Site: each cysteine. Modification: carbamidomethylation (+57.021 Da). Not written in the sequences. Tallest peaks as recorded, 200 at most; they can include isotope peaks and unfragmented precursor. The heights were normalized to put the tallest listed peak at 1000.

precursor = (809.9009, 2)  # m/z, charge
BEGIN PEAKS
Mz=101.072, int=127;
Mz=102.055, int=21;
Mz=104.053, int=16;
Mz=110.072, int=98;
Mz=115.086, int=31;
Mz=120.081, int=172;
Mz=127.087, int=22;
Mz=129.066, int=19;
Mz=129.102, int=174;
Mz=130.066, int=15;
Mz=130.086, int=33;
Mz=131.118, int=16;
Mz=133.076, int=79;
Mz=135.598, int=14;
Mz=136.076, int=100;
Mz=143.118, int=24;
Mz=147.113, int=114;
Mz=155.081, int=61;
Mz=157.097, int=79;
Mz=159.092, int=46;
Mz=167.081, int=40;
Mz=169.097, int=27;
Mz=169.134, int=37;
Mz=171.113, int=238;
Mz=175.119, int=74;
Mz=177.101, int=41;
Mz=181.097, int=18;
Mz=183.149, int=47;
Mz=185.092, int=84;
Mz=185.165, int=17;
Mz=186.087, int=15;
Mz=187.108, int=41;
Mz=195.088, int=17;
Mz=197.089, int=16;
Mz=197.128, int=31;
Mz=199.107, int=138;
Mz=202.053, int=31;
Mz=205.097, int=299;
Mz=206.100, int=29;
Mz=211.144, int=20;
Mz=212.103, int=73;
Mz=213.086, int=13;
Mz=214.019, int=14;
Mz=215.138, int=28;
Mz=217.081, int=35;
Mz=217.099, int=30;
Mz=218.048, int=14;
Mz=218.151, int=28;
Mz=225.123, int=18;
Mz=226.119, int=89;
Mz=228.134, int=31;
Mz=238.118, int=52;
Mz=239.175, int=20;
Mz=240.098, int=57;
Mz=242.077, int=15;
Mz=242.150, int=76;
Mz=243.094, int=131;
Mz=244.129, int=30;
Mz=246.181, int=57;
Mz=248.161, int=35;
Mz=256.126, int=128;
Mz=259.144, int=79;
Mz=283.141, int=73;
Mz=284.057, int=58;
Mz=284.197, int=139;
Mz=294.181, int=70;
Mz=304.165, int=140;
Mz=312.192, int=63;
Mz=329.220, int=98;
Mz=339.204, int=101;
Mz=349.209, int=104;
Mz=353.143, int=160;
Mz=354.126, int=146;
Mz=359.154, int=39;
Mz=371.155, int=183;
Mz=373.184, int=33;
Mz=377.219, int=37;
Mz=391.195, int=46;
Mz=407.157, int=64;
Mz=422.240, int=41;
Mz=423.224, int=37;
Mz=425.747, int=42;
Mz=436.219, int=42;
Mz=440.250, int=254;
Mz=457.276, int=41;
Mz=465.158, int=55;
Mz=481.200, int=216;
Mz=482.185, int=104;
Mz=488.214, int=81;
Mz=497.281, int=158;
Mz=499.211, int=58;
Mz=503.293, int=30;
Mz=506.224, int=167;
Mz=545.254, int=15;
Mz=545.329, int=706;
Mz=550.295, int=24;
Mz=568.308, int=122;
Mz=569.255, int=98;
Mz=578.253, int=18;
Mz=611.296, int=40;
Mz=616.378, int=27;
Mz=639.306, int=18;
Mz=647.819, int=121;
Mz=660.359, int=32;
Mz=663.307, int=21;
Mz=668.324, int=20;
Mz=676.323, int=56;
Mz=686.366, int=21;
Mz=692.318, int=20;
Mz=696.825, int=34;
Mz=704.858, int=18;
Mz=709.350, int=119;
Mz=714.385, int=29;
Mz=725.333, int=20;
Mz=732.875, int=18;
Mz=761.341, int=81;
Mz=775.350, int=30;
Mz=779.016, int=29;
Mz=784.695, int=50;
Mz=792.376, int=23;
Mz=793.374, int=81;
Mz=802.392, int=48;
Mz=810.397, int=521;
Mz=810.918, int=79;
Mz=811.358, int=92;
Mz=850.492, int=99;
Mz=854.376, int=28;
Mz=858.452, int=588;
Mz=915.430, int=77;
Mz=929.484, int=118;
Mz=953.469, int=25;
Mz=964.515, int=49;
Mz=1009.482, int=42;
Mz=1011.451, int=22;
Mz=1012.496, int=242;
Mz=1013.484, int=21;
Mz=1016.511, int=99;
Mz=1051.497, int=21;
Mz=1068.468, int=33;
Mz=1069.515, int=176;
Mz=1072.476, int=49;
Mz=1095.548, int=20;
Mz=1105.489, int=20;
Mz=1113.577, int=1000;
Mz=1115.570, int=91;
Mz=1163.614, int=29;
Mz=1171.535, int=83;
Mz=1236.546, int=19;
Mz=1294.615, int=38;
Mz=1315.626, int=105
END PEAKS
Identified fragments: 147.113 y1 | 248.161 y2 | 349.209 y3 | 545.329 y5 | 660.359 y6 | 858.452 y8 | 929.484 y9 | 1016.511 y10 | 1113.577 y11 | 1315.626 y13 | 205.097 b2 | 304.165 b3 | 391.195 b4 | 506.224 b5 | 761.341 b8 | 1171.535 b12 | 129.102 y1-H2O | 130.086 y1-NH3 | 1095.548 y11-H2O | 373.184 b4-H2O | 488.214 b5-H2O | 177.101 a2 | 226.119 int GVS-H2O | 244.129 int GVS | 359.154 int GVSD | 371.155 int DPSA | 569.255 int PSAPTD | 120.081 imm F | 206.100 b2 13C
Top candidate: FGVSDPSAPTDPVTTK (prob. 0.99)
PTMs: none | Elemental formula: C71H111N17O26 | Matched intensity: 39% | Cleavages seen: 13 of 15 | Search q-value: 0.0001 | Protein's organism: Danio rerio | Precursor neutral mass: 1617.787 Da | Residues the ladder does not order: F1-G2, P9-T10

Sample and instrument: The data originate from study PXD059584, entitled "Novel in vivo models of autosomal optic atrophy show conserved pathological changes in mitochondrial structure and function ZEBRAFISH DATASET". Sample organism: Danio rerio. Experimental condition: material: larval heads. Protein digestion was performed with trypsin. The mass spectrometer was Q Exactive. Fragment m/z values are singly charged equivalents where a charge could be assigned, and as recorded otherwise.